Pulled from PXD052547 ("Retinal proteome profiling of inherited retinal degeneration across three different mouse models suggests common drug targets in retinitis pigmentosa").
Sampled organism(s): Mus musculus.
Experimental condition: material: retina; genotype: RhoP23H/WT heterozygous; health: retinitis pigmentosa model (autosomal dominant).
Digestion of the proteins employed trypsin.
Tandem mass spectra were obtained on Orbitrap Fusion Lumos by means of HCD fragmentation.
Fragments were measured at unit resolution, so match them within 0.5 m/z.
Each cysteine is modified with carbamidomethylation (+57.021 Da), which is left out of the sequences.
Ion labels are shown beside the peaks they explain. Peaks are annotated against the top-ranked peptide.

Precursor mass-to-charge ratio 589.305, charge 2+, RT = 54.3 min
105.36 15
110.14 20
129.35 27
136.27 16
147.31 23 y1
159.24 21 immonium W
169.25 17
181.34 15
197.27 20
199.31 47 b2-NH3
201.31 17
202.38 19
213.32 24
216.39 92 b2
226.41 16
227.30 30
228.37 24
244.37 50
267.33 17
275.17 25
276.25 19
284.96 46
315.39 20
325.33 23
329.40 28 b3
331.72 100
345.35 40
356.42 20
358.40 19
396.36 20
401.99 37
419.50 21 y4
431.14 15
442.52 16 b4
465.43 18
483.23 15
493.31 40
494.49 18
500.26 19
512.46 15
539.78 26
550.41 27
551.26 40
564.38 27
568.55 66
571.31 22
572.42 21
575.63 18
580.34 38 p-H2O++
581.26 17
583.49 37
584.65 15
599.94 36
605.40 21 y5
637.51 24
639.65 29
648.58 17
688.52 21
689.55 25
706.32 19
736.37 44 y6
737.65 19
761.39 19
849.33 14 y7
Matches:
1. SQILMWSANK (high, 99%)
Modified residues: none
Calculated mass: 1176.5961 Da
Intensity explained: 21%
Bond coverage: 6 of 9
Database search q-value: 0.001
Protein: Cone cGMP-specific 3',5'-cyclic phosphodiesterase subunit alpha' (Pde6c, Q91ZQ1)
Location: 240-249
Species: Mus musculus
Residues whose order the peaks leave open: S1-Q2, S7-N9